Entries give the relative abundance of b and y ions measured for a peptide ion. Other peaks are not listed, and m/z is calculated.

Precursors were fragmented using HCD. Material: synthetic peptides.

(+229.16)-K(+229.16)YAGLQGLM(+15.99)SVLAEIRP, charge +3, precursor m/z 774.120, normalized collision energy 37
[116.071 6](y1) [272.172 6](y2) [294.218 9](b1^2) [375.749 12](b2^2) [385.256 42](y3)
[411.268 18](b3^2) [439.779 46](b4^2) [496.321 50](b5^2) [514.298 10](y4) [560.350 69](b6^2)
[585.336 23](y5) [587.428 7](b1) [588.861 100](b7^2) [645.403 71](b8^2) [698.420 42](y6)
[718.920 19](b9^2) [750.491 6](b2) [762.436 19](b10^2) [797.488 19](y7) [811.971 9](b11^2)
[868.513 6](b12^2) [878.550 17](b4) [884.520 40](y8) [968.553 22](b14^2) [991.634 15](b5)
[1031.555 6](y9) [1119.693 8](b6) [1176.714 8](b7)

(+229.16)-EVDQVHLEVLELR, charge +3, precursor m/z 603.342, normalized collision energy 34
[175.119 28](y1) [288.203 61](y2) [417.246 11](y3) [458.281 8](b2) [469.251 89](b6^2)
[504.795 50](y8^2) [525.793 29](b7^2) [530.330 11](y4) [573.308 43](b3) [590.314 57](b8^2)
[618.359 7](y10^2) [629.398 25](y5) [639.848 30](b9^2) [701.367 75](b4) [758.441 81](y6)
[760.912 20](b11^2) [800.435 100](b5) [871.525 91](y7) [1008.584 25](y8)

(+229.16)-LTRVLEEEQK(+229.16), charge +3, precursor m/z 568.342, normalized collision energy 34
[252.671 8](y2^2) [300.705 43](b3^2) [343.254 21](b1) [350.239 6](b4^2) [376.276 87](y1)
[406.781 11](b5^2) [444.302 11](b2) [471.303 86](b6^2) [504.334 100](y2) [535.824 90](b7^2)
[600.345 83](b8^2) [630.361 5](y8^2) [633.377 87](y3) [664.375 32](b9^2) [680.885 29](y9^2)
[762.419 65](y4) [891.462 28](y5) [941.598 7](b6) [1004.546 11](y6) [1070.641 6](b7)
[1103.615 7](y7)

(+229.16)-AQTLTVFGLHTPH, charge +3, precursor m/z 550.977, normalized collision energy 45
[156.077 62](y1) [246.122 6](y4^2) [253.130 38](y2) [301.207 37](b1) [354.177 5](y3)
[404.709 2](y7^2) [429.266 77](b2) [491.236 3](y4) [530.314 100](b3) [643.398 38](b4)
[744.445 30](b5) [808.410 2](y7) [843.514 4](b6) [990.582 2](b7) [1047.604 4](b8)

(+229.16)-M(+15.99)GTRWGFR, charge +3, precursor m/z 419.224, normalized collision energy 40
[175.119 100](y1) [283.148 2](y4^2) [322.187 15](y2) [346.192 1](b4^2) [361.198 43](y5^2)
[377.206 4](b1) [379.209 97](y3) [411.722 8](y6^2) [434.227 7](b2) [439.231 6](b5^2)
[440.233 74](y7^2) [467.742 29](b6^2) [535.275 1](b3) [565.288 92](y4) [877.455 3](b5)

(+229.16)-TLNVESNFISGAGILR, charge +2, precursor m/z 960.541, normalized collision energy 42
[175.119 85](y1) [288.203 11](y2) [331.218 100](b1) [401.287 6](y3) [444.302 46](b2)
[458.309 10](y4) [558.345 99](b3) [586.367 16](y6) [657.413 38](b4) [673.399 21](y7)
[786.456 48](b5) [873.488 19](b6) [933.552 13](y9) [987.531 43](b7) [1047.595 10](y10)
[1134.599 57](b8) [1247.683 7](b9) [1263.669 23](y12) [1334.715 1](b10) [1362.738 13](y13)
[1462.774 2](b12) [1476.781 16](y14) [1519.795 2](b13) [1589.865 12](y15) [1745.964 5](b15)

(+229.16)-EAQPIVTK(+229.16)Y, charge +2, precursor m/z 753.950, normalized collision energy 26
[359.213 21](b1) [430.250 23](b2) [475.300 2](y6^2) [539.339 9](y2) [558.308 84](b3)
[640.387 22](y3) [655.361 3](b4) [663.413 49](b8^2) [739.455 19](y4) [768.445 15](b5)
[852.539 5](y5) [867.514 21](b6) [949.592 100](y6) [968.561 6](b7) [1077.651 15](y7)
[1148.688 24](y8)

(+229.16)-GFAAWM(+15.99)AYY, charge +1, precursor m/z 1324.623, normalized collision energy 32
[287.192 7](b1) [434.260 25](b2) [505.297 49](b3) [576.334 100](b4) [762.414 71](b5)
[909.449 24](b6) [980.486 16](b7) [1143.549 7](b8)